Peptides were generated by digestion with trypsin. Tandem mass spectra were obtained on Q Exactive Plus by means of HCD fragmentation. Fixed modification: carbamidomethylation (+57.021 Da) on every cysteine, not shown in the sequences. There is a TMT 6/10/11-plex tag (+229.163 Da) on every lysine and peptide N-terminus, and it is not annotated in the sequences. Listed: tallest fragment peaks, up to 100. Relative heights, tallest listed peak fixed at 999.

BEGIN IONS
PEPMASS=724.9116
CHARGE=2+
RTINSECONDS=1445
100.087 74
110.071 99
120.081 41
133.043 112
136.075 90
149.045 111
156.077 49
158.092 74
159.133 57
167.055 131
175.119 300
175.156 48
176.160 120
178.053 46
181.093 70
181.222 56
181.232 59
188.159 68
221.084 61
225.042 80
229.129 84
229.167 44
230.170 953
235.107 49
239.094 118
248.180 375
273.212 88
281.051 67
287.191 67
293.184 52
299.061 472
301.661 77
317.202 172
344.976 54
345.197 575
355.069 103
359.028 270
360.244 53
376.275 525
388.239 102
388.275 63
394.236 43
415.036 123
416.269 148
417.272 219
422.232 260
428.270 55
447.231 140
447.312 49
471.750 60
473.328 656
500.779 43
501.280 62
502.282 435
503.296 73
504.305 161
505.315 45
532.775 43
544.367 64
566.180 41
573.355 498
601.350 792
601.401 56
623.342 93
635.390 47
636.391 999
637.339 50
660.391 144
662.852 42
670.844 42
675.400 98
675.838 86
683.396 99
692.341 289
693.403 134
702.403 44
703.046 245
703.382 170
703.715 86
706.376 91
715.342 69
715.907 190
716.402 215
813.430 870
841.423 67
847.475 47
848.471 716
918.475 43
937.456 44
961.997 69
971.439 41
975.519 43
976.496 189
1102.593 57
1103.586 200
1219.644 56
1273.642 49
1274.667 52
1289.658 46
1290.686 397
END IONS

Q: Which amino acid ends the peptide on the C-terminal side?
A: Lysine, i.e. K.

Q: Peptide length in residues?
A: Residue count: 9.

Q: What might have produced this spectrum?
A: GTNVPDYPK (secure, 99%)

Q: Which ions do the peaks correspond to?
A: imm(Y) (136.08), intact tag (230.17), b1 (287.19), a2 (360.24), y1 (376.28), b2 (388.24), y2 (473.33), b3 (502.28), a4 (573.36), b4 (601.35), y3 (636.39), prec-H2O^2 (715.91), prec-NH3^2 (716.40), b6 (813.43), y5 (848.47), b7 (976.50)

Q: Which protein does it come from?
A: Carbohydrate ABC transporter substrate-binding protein (DQK91_16830, A0A6P1ZCR0), residues 477 to 485 (not unique: other genes encoding it, 1).